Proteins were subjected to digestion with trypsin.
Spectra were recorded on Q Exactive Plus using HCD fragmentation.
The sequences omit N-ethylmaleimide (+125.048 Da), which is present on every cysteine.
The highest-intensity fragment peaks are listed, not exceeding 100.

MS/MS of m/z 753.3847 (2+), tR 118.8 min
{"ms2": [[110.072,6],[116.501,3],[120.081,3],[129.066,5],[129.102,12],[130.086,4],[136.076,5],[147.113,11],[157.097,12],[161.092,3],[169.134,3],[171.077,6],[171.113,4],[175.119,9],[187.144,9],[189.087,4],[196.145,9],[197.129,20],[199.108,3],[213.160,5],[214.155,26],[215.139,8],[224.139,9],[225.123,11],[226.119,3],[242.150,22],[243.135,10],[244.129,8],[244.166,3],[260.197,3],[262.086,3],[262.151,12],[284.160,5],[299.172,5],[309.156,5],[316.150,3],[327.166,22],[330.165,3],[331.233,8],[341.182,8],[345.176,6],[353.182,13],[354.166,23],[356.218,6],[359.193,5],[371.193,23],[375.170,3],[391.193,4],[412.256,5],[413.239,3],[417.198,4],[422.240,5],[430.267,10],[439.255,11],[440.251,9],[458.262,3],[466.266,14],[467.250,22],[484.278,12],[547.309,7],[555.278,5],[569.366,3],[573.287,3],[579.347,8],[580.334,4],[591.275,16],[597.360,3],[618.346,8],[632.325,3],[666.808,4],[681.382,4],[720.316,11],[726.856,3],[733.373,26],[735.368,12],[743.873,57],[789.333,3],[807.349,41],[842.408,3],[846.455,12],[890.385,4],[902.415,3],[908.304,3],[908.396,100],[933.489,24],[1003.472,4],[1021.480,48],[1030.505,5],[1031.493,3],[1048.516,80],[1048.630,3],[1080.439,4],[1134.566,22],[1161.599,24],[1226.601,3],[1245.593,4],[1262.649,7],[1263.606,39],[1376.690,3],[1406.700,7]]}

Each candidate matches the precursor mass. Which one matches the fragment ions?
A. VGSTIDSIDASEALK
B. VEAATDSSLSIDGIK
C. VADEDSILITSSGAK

Select A (VGSTIDSIDASEALK). Matches (b and y ions) = 18 for A, 4 for B and 3 for C.

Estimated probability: 0.99
Annotation: 129.10 = a2, 130.09 = y1-17, 147.11 = y1, 157.10 = b2, 226.12 = b3-18, 244.13 = b3, 260.20 = y2, 316.15 = internal-IDS, 327.17 = b4-18, 330.17 = internal-TID, 331.23 = y3, 345.18 = b4, 359.19 = internal-GSTI, 417.20 = internal-STID, 430.27 = a5, 440.25 = b5-18, 458.26 = b5, 467.25 = y9^2, 547.31 = y5, 555.28 = b6-18, 573.29 = b6, 618.35 = y6, 733.37 = y7, 846.46 = y8, 933.49 = y9, 1030.51 = y10-18, 1031.49 = y10-17, 1048.52 = y10, 1161.60 = y11, 1262.65 = y12, 1406.70 = y14
Likely also present: QLELLTSEAEESR/2 at m/z 752.88, with 175.12 = y1, 242.15 = b2, 262.15 = y2, 371.19 = b3, 391.19 = y3, 484.28 = b4, 591.28 = y5, 597.36 = b5, 720.32 = y6, 807.35 = y7, 908.40 = y8, 1021.48 = y9, 1134.57 = y10, 1263.61 = y11, 1376.69 = y12